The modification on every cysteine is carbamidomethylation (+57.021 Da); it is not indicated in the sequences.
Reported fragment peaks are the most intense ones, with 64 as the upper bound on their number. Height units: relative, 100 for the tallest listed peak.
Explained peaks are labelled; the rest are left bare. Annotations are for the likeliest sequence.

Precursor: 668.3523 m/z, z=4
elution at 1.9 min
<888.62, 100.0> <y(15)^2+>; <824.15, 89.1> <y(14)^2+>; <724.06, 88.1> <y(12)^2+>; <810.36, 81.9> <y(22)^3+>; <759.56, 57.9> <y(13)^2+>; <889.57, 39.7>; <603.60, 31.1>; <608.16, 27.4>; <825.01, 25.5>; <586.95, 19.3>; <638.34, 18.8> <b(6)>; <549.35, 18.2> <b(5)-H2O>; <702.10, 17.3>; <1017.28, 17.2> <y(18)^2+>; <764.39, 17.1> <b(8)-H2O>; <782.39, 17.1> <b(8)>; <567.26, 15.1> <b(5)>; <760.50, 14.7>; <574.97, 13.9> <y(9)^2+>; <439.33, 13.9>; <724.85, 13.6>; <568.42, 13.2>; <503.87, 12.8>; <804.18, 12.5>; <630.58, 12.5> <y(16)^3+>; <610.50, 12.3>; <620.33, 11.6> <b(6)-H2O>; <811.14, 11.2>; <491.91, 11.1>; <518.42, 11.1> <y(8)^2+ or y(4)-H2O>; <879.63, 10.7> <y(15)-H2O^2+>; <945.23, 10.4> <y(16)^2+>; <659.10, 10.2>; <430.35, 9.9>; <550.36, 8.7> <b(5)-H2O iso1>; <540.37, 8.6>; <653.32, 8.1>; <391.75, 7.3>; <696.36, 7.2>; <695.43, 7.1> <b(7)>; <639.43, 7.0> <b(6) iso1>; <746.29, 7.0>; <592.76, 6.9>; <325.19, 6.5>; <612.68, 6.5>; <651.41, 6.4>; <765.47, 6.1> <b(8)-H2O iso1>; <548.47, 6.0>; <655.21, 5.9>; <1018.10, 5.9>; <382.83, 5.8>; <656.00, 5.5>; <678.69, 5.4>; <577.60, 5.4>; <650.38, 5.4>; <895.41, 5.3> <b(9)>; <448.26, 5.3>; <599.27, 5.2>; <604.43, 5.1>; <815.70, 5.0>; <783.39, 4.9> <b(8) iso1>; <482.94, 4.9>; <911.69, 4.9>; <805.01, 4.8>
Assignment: EIPQVAGSLEEALNALDLDREFLK - 99%
Molecular formula: C118H192N30O40; Mass error: -4.2 ppm; Explained intensity: 59%; Bonds covered: 10 of 23; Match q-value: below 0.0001

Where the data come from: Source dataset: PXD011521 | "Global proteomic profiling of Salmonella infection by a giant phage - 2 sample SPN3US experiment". Cells pelleted and boiled in SDS buffer; SDS-PAGE with six gel slices per lane; TCEP reduction, iodoacetamide alkylation, trypsin digestion; label-free HPLC-ESI-MS/MS on an LTQ Orbitrap Velos Pro. Cleaved with trypsin. Instrument used: LTQ Orbitrap Velos. Expect fragment mass errors of up to 0.5 m/z.